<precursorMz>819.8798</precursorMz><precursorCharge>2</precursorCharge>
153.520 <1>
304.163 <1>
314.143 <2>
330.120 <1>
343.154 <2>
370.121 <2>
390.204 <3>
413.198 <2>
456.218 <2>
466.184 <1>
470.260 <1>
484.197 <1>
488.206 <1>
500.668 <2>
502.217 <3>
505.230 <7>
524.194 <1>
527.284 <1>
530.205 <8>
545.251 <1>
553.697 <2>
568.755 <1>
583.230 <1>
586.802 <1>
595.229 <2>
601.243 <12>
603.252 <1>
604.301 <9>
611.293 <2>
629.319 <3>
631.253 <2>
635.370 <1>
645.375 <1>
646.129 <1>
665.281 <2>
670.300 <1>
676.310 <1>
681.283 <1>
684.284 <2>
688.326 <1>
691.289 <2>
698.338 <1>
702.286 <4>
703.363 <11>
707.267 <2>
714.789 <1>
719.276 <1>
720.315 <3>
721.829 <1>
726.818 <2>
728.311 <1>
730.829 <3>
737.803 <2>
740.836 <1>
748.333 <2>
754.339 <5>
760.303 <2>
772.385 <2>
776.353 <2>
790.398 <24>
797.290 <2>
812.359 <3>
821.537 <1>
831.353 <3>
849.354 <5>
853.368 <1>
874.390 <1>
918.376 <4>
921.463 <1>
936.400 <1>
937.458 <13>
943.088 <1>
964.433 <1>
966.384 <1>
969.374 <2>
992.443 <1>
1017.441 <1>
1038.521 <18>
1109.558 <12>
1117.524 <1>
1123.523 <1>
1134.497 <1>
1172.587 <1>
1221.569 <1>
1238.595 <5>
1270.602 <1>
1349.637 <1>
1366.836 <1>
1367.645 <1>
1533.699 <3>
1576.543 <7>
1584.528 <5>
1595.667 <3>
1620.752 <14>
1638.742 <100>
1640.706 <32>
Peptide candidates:
* AAEEEATFSVVDNTR [99%]
PTMs: none; Mass error: -5.0 ppm; Intensity explained: 60%; Cleavages seen: 10 of 14; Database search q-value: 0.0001; Source protein: Eukaryotic translation initiation factor 3 subunit D (PDIGIT_LOCUS5193, A0A9W4UB76); Position in protein: 142-156; Precursor neutral mass: 1637.745 Da
Matched peaks: 390.204 = y3 | 505.230 = y4 | 604.301 = y5 | 703.363 = y6 | 790.398 = y7 | 937.458 = y8 | 1038.521 = y9 | 1109.558 = y10 | 1238.595 = y11 | 1367.645 = y12 | 530.205 = b5 | 601.243 = b6 | 702.286 = b7 | 849.354 = b8 | 936.400 = b9 | 488.206 = y4-NH3 | 772.385 = y7-H2O | 1221.569 = y11-NH3 | 611.293 = y11-NH3^2+ | 1349.637 = y12-H2O | 583.230 = b6-H2O | 684.284 = b7-H2O | 831.353 = b8-H2O | 918.376 = b9-H2O | 1017.441 = b10-H2O | 1638.742 = precursor

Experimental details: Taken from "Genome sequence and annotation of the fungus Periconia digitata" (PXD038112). The sample was sourced from Periconia digitata. Sample details: strain: Y3 (CNCM I-4278); material: mycelium. Enzymatic digestion was performed using trypsin. Recorded on timsTOF Pro.